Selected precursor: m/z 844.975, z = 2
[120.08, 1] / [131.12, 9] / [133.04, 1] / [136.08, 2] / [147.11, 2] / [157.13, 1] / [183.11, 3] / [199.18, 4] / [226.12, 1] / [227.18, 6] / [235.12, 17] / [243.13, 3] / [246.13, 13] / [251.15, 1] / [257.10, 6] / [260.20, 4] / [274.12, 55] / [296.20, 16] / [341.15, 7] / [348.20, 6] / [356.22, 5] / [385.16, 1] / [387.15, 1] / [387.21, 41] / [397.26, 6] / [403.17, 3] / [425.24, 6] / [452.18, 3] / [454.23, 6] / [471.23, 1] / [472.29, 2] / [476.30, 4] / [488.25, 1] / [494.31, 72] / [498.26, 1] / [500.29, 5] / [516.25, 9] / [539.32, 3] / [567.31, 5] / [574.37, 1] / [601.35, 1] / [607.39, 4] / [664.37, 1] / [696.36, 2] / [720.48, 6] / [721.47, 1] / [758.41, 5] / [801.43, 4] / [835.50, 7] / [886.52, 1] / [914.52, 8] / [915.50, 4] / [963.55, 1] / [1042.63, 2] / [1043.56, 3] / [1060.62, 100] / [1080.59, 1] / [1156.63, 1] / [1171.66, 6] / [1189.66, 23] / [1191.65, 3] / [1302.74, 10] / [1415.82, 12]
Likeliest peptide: LC(cam)LLEPQDLLPHLK
How sure: 0.99
Mods: carbamidomethylation on C2
Elemental formula: C77H129N19O21S
Share of listed intensity explained: 82%
Backbone bonds with an ion: 12 of 13
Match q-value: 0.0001
Observed mass: 1687.935 Da
Fragment annotation: 1060.62 -> y9, 494.31 -> y4, 274.12 -> b2, 387.21 -> b3, 1189.66 -> y10, 235.12 -> PH internal, 246.13 -> a2, 1415.82 -> y12, 1302.74 -> y11, 516.25 -> C(cam)LLE internal, 341.15 -> PQD internal, 835.50 -> y7, 397.26 -> y3, 454.23 -> PQDL internal, 227.18 -> LL internal, 348.20 -> LPH internal, 720.48 -> y6, 1171.66 -> y10-H2O, 567.31 -> PQDLL internal, 500.29 -> b4, 356.22 -> LLE internal, 199.18 -> LL-CO internal, 476.30 -> y4-H2O, 607.39 -> y5, 260.20 -> y2, 243.13 -> LE internal, 472.29 -> a4, 147.11 -> y1, 133.04 -> C(cam) immonium, 226.12 -> PQ internal, 963.55 -> y8, 664.37 -> PQDLLP internal, 251.15 -> HL internal

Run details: Species listed for the study: Spodoptera frugiperda and Trichoplusia ni. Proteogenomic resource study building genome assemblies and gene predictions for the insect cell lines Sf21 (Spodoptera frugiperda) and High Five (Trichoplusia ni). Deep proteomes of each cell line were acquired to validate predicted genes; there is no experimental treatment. Sample conditions: strain: High Five; material: cells; extract: tryptic peptides, high pH reversed-phase prefractionated; method: MaxQuant Andromeda peak list, HCD FTMS. The peptides result from digestion with trypsin. Charge deconvolution was applied to those fragments whose charge was readable.